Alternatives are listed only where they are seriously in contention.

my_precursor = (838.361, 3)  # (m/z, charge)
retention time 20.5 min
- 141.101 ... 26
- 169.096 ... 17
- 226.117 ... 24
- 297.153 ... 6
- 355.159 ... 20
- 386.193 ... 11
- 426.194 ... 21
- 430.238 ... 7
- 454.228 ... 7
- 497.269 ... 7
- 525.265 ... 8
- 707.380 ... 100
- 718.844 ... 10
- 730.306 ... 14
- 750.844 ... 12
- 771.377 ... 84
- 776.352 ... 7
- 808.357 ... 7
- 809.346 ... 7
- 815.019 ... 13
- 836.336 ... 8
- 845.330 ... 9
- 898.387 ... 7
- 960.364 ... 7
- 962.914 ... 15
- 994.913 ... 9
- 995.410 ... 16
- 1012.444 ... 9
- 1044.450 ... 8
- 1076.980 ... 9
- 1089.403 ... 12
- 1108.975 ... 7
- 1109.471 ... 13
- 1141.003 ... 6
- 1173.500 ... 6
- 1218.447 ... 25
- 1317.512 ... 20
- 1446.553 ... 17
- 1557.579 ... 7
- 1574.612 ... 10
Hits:
- APQEVEEDDGRSGAGEDPPM[+15.9949]PASR | fairly confident
Modifications: oxidation on M20
Elemental formula: C100H157N31O43S
Share of listed intensity explained: 68%
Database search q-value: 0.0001
Protein match: Transforming acidic coiled-coil-containing protein 3 (TACC3, Q9Y6A5)
Residues whose order the peaks leave open: A1-P2, E6-D8, G10-D17, P18-M20, P21-R24
Ion assignments:
430.238,y4
771.377,y7
386.193,y7^2+
750.844,y15^2+
808.357,y16^2+
994.913,y19^2+
1044.450,y20^2+
1108.975,y21^2+
169.096,b2
297.153,b3
426.194,b4
525.265,b5
707.380,y7-64
718.844,y15-64^2+
776.352,y16-64^2+
962.914,y19-64^2+
1012.444,y20-64^2+
141.101,a2
497.269,a5
355.159,PQE internal
454.228,PQEV internal
995.410,y19^2+ iso1
1109.471,y21^2+ iso1

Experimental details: This sample is of Homo sapiens origin. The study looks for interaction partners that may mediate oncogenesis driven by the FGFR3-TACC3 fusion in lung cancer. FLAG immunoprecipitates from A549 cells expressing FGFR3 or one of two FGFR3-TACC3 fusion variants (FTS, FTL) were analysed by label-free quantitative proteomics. Digestion enzyme: trypsin. Instrument used: Orbitrap Exploris 480. Fragmentation used: HCD.